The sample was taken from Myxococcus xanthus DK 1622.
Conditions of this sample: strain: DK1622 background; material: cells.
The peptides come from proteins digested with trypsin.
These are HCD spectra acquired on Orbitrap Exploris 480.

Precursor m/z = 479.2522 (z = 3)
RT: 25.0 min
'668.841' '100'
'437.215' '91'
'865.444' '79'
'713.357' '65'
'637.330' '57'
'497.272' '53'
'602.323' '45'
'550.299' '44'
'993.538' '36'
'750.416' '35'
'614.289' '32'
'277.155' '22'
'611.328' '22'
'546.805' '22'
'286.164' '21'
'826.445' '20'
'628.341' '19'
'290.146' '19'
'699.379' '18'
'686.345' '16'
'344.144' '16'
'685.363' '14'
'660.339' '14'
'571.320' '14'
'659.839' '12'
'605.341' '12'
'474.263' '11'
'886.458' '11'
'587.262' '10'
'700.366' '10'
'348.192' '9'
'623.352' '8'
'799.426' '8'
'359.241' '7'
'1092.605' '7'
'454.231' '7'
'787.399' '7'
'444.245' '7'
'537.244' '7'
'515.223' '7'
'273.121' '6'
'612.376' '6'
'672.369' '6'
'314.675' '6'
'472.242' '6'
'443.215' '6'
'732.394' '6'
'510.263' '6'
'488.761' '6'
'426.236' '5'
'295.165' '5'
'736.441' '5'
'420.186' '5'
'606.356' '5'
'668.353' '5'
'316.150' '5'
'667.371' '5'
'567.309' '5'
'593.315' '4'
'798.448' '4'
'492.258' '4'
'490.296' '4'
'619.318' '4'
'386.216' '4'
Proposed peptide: VDEVKDLSLFDR (confidence 99%)
Modified residues: none
Matched intensity: 66%
Cleavages seen: 10 of 11
Source protein: Oxidoreductase, short chain dehydrogenase/reductase family (MXAN_0817, Q1DE43)
Protein positions: 99-110
Taxon: Myxococcus xanthus
Observed mass: 1434.735 Da
Stretches of unproven order: D11-R12
What each peak is:
  290.146 y2
  437.215 y3
  550.299 y4
  637.330 y5
  750.416 y6
  865.444 y7
  993.538 y8
  497.272 y8++
  1092.605 y9
  546.805 y9++
  611.328 y10++
  668.841 y11++
  344.144 b3
  443.215 b4
  799.426 b7
  886.458 b8
  273.121 y2-NH3
  420.186 y3-NH3
  619.318 y5-H2O
  488.761 y8-NH3++
  602.323 y10-H2O++
  659.839 y11-H2O++
  277.155 b5-H2O++
  316.150 a3
  348.192 SLF internal
  444.245 KDLS internal
  472.242 DEVK internal
  660.339 y11-H2O++ isotope